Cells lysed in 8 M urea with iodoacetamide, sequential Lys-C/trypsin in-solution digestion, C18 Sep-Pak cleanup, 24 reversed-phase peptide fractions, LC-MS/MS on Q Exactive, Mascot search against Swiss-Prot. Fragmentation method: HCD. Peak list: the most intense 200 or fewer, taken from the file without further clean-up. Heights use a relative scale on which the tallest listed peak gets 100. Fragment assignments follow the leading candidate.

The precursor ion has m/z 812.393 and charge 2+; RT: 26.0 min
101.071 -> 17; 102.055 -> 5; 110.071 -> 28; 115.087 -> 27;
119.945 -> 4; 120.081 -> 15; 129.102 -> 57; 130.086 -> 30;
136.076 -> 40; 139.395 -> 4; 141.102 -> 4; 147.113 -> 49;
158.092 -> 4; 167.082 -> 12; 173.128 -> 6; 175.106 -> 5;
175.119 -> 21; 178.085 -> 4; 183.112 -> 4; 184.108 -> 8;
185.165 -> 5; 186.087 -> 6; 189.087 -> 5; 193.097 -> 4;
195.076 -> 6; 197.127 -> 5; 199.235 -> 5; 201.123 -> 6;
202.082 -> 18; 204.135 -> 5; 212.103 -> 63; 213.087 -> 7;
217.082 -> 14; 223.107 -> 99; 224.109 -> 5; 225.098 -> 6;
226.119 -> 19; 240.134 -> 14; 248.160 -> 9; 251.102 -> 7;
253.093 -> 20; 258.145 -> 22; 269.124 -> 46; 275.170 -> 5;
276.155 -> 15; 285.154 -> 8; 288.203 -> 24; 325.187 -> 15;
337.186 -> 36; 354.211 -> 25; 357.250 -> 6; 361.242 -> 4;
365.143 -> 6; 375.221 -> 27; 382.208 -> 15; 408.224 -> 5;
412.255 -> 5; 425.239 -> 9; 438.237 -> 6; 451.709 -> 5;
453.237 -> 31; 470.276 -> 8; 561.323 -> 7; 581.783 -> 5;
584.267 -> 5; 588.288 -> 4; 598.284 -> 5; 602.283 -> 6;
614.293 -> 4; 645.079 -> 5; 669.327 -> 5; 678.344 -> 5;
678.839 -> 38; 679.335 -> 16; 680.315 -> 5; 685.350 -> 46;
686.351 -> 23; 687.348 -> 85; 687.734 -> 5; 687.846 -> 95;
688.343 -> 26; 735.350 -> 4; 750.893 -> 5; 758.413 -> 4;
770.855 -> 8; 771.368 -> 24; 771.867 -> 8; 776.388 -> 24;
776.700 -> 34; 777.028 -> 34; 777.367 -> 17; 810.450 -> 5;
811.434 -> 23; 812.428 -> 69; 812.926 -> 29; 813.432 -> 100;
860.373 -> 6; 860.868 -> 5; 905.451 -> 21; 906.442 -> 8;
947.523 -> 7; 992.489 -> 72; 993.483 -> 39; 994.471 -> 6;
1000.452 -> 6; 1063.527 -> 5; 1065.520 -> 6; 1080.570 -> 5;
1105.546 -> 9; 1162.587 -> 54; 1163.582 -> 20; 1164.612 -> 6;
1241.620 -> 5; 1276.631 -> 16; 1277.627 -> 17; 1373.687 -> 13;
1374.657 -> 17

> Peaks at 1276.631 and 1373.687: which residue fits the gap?
A residue mass of 97.053, that of proline (P), matches the observed gap of 97.056.

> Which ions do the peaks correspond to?
ion	m/z
a2	223.11
y13^2 iso1	687.85
y13^2	687.35
y9	992.49
y1-18	129.10
y11	1162.59
y1	147.11
int PNG	269.12
immonium Y	136.08
y13-17^2	678.84
y1-17	130.09
y3	375.22
y13^2 iso2	688.34
y2-18	258.15
y8	905.45
y11 iso1	1163.58
y12 iso1	1277.63
y12	1276.63
y13-17^2 iso1	679.34
y2	276.16
int PNGL	382.21
y13	1373.69
int NGL	285.15
y5	561.32
b2	251.10
int PNGLSE	598.28
immonium E	102.06
y13-18^2	678.34
a2 iso1	224.11
b6-18	614.29

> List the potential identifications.
SYPNGLSENTSVVEK, high, 99%